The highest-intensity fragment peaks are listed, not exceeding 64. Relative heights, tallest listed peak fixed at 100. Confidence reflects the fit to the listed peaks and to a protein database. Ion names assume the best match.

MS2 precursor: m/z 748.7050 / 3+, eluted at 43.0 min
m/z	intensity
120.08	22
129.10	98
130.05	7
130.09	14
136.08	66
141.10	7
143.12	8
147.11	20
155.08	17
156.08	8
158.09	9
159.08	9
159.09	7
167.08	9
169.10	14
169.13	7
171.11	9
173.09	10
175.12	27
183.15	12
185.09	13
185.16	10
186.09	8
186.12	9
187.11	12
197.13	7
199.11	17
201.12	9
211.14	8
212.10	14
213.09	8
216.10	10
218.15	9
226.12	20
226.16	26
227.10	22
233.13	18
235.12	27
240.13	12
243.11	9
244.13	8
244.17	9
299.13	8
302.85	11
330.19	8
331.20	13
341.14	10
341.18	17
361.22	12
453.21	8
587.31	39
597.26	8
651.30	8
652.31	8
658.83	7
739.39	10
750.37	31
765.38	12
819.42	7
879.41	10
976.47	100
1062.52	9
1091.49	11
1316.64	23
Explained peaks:
| m/z | ion |
|---|---|
| 175.12 | y1 +R |
| 361.22 | y3 +SV |
| 587.31 | y5 +PE |
| 750.37 | y6 +Y |
| 879.41 | y7 +E |
| 976.47 | y8 +P |
| 1091.49 | y9 +D |
| 1316.64 | y11 +PK |
| 658.83 | y11++ |
| 158.09 | y1-NH3 |
| 243.11 | b2-H2O |
| 233.13 | a2 |
| 299.13 | int PSN |
| 453.21 | int PGPSN |
| 136.08 | imm Y |
Proposed peptide: YPGPSNAQLPKDPEYPESVR [90%]
Elemental formula: C100H150N26O33; Calculated mass: 2243.0859 Da; Share of listed intensity explained: 37%; Backbone bonds with an ion: 8 of 19; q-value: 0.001; Observed mass: 2243.093 Da; Stretches of unproven order: Y1-L9, P10-K11, P16-E17, S18-V19

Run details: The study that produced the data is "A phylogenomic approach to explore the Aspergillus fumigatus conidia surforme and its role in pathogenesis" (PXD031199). Sample conditions: material: conidial surface peptides (trypsin shaving); medium: potato dextrose agar. Digestion enzyme: trypsin. Run on Q Exactive HF.